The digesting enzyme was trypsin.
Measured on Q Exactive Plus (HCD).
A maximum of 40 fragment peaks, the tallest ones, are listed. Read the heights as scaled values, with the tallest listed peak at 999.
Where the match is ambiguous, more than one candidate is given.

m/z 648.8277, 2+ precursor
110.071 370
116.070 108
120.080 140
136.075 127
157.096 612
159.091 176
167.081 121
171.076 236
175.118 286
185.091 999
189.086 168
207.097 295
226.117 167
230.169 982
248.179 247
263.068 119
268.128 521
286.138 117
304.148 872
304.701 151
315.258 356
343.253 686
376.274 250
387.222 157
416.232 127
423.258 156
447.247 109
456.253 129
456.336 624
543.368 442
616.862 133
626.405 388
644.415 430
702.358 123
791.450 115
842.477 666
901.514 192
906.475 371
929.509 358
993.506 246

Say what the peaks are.
230.169: cleaved tag, 304.148: y3, 343.253: b1, 842.477: b6-CH4SO, 456.336: b2, 543.368: b3, 644.415: b4, 626.405: b4-H2O, 906.475: b6, 929.509: b7-CH4SO, 315.258: a1, 207.097: y2, 993.506: b7, 189.086: y2-H2O, 286.138: y3-H2O, 791.450: b5

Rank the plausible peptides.
(tmt)-ILSTM(ox)DSPST - 0.99

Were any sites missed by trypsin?
There are none.

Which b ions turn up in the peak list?
b1, b2, b3, b4, b5, b6 and b7.

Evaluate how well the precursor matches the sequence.
The error is -5.6 ppm relative to the theoretical m/z of 648.8314.